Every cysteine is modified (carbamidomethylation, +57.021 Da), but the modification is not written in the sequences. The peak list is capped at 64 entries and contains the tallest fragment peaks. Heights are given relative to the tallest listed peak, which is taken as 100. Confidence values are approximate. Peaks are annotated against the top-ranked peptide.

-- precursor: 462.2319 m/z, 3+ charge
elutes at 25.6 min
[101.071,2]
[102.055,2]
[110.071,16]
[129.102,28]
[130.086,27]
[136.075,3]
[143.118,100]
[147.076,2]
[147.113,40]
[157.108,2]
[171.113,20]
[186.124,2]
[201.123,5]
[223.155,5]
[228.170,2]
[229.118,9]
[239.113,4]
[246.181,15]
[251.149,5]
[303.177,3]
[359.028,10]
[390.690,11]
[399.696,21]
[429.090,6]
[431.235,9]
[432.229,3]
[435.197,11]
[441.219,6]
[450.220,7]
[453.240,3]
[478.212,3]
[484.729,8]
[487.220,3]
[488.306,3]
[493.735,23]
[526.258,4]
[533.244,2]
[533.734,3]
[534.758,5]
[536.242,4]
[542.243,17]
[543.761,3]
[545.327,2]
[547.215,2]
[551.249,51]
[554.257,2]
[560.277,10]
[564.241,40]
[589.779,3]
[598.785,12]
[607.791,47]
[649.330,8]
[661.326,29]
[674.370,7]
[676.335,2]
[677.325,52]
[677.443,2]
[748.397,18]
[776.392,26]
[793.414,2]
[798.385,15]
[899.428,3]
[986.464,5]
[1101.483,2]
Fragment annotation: 143.118 -> a2 | 551.249 -> y9 2+ | 607.791 -> y10 2+ | 661.326 -> y5 | 493.735 -> y8 2+ | 399.696 -> y6 2+ | 171.113 -> b2 | 542.243 -> y9-H2O 2+ | 110.071 -> Imm-H | 798.385 -> y6 | 598.785 -> y10-H2O 2+ | 390.690 -> y6-H2O 2+ | 560.277 -> y4 | 229.118 -> int ID | 431.235 -> y3 | 484.729 -> y8-H2O 2+ | 450.220 -> y7 2+ | 441.219 -> y7-H2O 2+ | 201.123 -> int ID-CO | 986.464 -> y8 | 239.113 -> int TH | 303.177 -> y2 | 899.428 -> y7 | 147.076 -> y1 | 101.071 -> Imm-Q | 533.244 -> b10-NH3 2+ | 102.055 -> Imm-E | 1101.483 -> y9
Interpretation: GIIDSTHTEQRQ
Posterior probability: 99%
Modifications: none
Monoisotopic mass: 1383.6743 Da
Explained intensity: 55%
Bond coverage: 10 of 11
Protein match: Plasma membrane calcium-transporting ATPase 2 (ATP2B2, Q01814)
Termini: one end was not made by the enzyme
Stretches of unproven order: G1-I2

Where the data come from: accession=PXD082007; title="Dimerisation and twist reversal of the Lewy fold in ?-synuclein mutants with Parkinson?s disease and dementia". Sample species: Homo sapiens. Experimental condition: material: brain; extract: sarkosyl-insoluble fraction; method: label-free LC-MS/MS, Q Exactive Plus. enzyme=trypsin. Fragmentation | HCD.